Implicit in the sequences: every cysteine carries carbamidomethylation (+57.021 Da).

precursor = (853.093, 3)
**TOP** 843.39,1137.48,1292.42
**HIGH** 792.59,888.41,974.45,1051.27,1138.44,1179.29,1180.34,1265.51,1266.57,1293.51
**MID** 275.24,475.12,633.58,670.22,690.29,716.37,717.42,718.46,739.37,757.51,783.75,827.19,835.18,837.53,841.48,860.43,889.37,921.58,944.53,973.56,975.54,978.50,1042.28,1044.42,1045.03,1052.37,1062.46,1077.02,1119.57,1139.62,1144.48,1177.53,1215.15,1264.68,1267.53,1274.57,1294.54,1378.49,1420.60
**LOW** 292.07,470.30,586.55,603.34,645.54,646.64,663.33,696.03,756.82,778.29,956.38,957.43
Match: (+26.02)-SRAEAESMYQIKYEELQSLAGK (probable)
Mods: an acetaldehyde adduct on the N-terminus | Matched intensity: 64% | Protein: Keratin, type II cytoskeletal 8 (KRT8, P05787) | Position in protein: 274-295 | Species: Homo sapiens | Measured neutral mass: 2556.257 Da
Identified fragments:
| m/z | ion |
|---|---|
| 475.12 | y5 |
| 603.34 | y6 |
| 633.58 | y11²⁺ |
| 646.64 | b11²⁺ |
| 670.22 | b6 |
| 716.37 | y7 |
| 717.42 | y7 M+1 |
| 792.59 | b13²⁺ |
| 888.41 | b8 |
| 889.37 | b8 M+1 |
| 921.58 | b15²⁺ |
| 944.53 | y16²⁺ |
| 956.38 | y9-H2O |
| 974.45 | y9 |
| 975.54 | y9 M+1 |
| 1044.42 | y18²⁺ |
| 1051.27 | b9 |
| 1052.37 | b9 M+1 |
| 1137.48 | y10 |
| 1138.44 | y10 M+1 |
| 1144.48 | y20²⁺ |
| 1177.53 | b20²⁺ |
| 1179.29 | b10 |
| 1180.34 | b10 M+1 |
| 1265.51 | y11 |
| 1266.57 | y11 M+1 |
| 1292.42 | b11 |
| 1293.51 | b11 M+1 |
| 1378.49 | y12 |
| 1420.60 | b12 |

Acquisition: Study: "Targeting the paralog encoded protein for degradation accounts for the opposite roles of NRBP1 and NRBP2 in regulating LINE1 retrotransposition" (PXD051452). Species sampled: Homo sapiens. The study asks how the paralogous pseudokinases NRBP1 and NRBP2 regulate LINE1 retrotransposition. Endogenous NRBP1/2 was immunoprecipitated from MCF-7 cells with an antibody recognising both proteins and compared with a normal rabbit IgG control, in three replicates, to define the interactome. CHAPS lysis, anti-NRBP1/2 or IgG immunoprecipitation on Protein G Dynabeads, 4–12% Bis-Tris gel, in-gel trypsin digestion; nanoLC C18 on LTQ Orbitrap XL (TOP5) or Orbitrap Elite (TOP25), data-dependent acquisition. Conditions of this sample: strain: MCF-7; material: cells; extract: immunoprecipitate, in-gel trypsin digest. Cleaved with trypsin. Fragment tolerance: 0.5 m/z.